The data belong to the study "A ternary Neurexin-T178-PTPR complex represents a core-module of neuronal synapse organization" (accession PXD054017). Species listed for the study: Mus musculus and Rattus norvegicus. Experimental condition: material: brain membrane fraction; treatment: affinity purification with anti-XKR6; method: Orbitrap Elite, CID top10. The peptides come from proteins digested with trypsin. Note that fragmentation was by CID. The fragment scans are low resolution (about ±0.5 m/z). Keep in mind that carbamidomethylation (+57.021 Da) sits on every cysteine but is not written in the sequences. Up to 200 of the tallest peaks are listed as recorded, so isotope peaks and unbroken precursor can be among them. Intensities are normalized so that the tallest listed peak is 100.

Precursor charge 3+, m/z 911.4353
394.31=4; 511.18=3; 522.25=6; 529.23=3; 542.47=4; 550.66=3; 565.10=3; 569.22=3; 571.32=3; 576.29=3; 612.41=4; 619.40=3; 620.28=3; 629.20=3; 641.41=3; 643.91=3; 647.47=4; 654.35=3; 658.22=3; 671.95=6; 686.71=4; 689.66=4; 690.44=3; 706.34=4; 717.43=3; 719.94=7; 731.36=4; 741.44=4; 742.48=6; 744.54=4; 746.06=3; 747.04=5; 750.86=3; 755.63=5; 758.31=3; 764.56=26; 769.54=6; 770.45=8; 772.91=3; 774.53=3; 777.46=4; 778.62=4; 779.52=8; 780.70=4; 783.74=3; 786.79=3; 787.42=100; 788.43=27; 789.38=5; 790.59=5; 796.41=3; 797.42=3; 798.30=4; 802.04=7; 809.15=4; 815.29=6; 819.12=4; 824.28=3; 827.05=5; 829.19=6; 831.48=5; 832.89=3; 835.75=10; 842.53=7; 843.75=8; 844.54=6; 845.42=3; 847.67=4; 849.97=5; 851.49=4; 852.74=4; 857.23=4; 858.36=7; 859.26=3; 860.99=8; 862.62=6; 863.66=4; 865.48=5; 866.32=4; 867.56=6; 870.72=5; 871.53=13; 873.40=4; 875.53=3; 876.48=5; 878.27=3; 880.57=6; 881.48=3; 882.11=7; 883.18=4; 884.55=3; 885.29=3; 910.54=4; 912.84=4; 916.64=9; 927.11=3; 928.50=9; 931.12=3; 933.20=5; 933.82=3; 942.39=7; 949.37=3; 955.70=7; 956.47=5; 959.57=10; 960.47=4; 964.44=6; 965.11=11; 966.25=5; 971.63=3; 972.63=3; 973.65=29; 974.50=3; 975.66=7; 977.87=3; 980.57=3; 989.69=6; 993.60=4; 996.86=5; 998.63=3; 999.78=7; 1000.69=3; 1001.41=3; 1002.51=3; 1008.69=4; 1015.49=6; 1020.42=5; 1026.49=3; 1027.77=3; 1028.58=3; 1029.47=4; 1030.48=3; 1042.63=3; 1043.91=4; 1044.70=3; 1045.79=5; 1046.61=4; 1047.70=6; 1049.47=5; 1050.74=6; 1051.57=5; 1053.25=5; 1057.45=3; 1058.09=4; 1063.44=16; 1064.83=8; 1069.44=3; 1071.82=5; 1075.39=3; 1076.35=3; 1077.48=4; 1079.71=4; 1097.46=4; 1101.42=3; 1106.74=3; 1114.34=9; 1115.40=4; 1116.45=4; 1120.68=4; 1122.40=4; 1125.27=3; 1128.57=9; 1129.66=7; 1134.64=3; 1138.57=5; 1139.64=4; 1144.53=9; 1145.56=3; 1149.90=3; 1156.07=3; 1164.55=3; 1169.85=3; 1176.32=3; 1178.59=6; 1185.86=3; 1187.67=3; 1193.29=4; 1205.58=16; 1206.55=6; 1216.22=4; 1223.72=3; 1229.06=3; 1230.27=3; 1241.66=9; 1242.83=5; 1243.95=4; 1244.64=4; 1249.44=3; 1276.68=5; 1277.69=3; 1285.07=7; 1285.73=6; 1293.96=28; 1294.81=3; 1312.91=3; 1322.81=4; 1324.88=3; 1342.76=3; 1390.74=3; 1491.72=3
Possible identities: none found